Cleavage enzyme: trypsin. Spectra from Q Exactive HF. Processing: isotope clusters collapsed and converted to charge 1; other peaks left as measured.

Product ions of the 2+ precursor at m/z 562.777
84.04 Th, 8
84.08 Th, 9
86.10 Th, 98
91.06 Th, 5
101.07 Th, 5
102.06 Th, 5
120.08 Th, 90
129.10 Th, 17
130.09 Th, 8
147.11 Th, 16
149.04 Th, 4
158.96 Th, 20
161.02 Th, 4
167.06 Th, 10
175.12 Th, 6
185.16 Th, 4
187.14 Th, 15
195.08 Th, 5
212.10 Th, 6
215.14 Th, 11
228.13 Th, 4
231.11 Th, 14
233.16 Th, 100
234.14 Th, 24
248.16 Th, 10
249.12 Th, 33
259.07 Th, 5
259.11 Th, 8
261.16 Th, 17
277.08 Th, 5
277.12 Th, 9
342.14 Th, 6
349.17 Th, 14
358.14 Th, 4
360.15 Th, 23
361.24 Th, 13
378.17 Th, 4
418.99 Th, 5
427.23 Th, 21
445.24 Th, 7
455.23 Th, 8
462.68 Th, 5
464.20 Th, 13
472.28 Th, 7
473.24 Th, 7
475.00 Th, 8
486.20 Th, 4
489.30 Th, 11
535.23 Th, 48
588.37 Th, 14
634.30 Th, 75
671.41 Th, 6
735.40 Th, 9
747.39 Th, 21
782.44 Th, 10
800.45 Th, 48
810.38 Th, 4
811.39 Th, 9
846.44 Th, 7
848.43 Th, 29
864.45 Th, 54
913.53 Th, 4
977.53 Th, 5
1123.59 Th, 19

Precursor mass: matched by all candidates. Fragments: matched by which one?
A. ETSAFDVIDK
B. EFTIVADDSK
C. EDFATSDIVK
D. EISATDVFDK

B, that is, EFTIVADDSK. Count of matched b and y ions: 1 for A, 10 for B, 1 for C and 1 for D.

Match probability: 0.99
Fragment annotation:
immonium L/I 86.10
immonium F 120.08
y6+ 634.30
y5+ 535.23
a2+ 249.12
y8+ 848.43
y2+ 234.14
b3-H2O+ 360.15
y7+ 747.39
y1-H2O+ 129.10
y1+ 147.11
int(TI-CO) 187.14
y3+ 349.17
y4+ 464.20
int(TI) 215.14
b2+ 277.12
immonium K-NH3 84.08
y1-NH3+ 130.09
b2-H2O+ 259.11
immonium E-H2O 84.04
b4-H2O+ 473.24
a1+ 102.06
b3+ 378.17